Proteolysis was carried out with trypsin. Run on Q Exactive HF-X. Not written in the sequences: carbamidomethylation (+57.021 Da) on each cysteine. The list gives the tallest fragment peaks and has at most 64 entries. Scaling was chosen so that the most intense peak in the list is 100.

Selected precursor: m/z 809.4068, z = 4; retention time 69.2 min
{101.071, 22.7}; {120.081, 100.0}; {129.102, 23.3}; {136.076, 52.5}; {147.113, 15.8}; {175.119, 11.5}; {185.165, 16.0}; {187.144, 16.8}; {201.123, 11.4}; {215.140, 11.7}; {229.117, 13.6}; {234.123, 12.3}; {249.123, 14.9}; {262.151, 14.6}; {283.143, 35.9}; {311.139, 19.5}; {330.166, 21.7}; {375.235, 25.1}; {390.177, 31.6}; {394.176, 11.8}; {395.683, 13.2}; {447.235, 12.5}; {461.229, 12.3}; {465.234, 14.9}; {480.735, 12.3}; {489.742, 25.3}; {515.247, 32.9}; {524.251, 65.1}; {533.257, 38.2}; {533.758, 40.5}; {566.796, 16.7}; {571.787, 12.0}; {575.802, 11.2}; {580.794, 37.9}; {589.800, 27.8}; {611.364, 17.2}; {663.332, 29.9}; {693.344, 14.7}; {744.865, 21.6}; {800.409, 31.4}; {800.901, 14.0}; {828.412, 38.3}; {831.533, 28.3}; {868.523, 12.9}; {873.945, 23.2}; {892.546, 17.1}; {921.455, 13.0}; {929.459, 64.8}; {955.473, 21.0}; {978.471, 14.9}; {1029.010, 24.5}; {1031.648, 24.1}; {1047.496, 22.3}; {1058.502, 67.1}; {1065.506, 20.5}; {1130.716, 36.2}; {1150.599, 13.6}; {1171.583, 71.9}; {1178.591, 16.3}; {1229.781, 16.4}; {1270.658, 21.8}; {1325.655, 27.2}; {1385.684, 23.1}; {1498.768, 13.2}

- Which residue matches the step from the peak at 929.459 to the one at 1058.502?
  That is a gap of 129.043, so it matches glutamate (E) (residue mass 129.043).

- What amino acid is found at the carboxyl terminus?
  Arginine (R)

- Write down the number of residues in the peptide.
  Length: 28 residues.

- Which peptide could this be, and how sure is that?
  * EHRQEAGLGSLFYFTLDVLETGCHVLSR - 99%

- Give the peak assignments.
  - y1+ +R, 175.119
- y2+ +S, 262.151
- y3+ +L, 375.235
- y5+ +HV, 611.364
- y7+ +GC, 828.412
- y8+ +T, 929.459
- y8++, 465.234
- y9+ +E, 1058.502
- y10+ +L, 1171.583
- y11+ +V, 1270.658
- y12+ +D, 1385.684
- y12++, 693.344
- y13+ +L, 1498.768
- y14++ +T, 800.409
- y15++ +F, 873.945
- y16++ +Y, 955.473
- y17++ +F, 1029.010
- b8+, 921.455
- b8++, 461.229
- b9+ +G, 978.471
- b9++, 489.742
- b10+ +S, 1065.506
- b10++, 533.257
- b11+ +L, 1178.591
- b11++, 589.800
- b12+ +F, 1325.655
- b12++, 663.332
- b13++ +Y, 744.865
- b7-H2O++, 395.683
- b9-H2O++, 480.735
- b10-H2O+, 1047.496
- b10-H2O++, 524.251
- b11-H2O++, 580.794
- a11+, 1150.599
- TL-CO internal, 187.144
- SL internal, 201.123
- TL internal, 215.140
- LD internal, 229.117
- FT internal, 249.123
- FY-CO internal, 283.143
- FY internal, 311.139
- TLD internal, 330.166
- Q immonium, 101.071
- F immonium, 120.081
- Y immonium, 136.076
- b10++ isotope, 533.758
Likely co-fragmented peptide: NFQVVSIPTLILFK, charge 2, m/z 809.98; its peaks: y1+ 147.113, b3+ 390.177, y7+ 831.533, y9+ 1031.648, y10+ 1130.716, y11+ 1229.781